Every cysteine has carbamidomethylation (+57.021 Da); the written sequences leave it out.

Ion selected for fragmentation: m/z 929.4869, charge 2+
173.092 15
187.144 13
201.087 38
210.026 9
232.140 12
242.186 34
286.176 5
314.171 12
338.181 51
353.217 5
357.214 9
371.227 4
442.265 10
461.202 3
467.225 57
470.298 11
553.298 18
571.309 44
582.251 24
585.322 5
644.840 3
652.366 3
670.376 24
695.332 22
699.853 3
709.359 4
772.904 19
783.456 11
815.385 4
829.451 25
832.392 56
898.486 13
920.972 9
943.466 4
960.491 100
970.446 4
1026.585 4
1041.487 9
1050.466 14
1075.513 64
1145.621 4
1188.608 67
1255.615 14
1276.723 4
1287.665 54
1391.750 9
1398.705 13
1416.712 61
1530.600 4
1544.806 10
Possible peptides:
- AELKEVLDKHIDEYR: very strong
Modified residues: none; Formula: C82H132N22O27; Theoretical neutral mass: 1856.9632 Da; Intensity explained: 90%; Bonds covered: 12 of 14; From protein: Apolipoprotein A-I (APOA1, B5XBH3); Precursor neutral mass: 1856.959 Da; Order not shown by the fragments: A1-E2, Y14-R15
Matched peaks: y2 338.181, y3 467.225, y4 582.251, y5 695.332, y6 832.392, y7 960.491, y8 1075.513, y9 1188.608, y10 1287.665, y11 1416.712, y12 1544.806, y12 2+ 772.904, y13 2+ 829.451, b2 201.087, b3 314.171, b4 442.265, b5 571.309, b6 670.376, b7 783.456, b8 898.486, b9 1026.585, b11 1276.723, b12 1391.750, y7-NH3 943.466, y11-H2O 1398.705, y11-H2O 2+ 699.853, b5-H2O 553.298, b6-H2O 652.366, b10-H2O 1145.621, a2 173.092, a3 286.176, precursor-NH3 2+ 920.972, LK internal 242.186, ELK-H2O internal 353.217, KEV internal 357.214, ELK internal 371.227, LKEV internal 470.298

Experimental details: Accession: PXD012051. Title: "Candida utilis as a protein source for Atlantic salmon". The sample derives from Salmo salar. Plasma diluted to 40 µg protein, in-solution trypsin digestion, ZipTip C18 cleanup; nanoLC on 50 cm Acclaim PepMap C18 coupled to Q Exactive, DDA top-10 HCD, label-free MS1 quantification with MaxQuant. The sample: material: blood plasma. Peptides were generated by digestion with trypsin. The mass spectrometer used for acquisition was Q Exactive.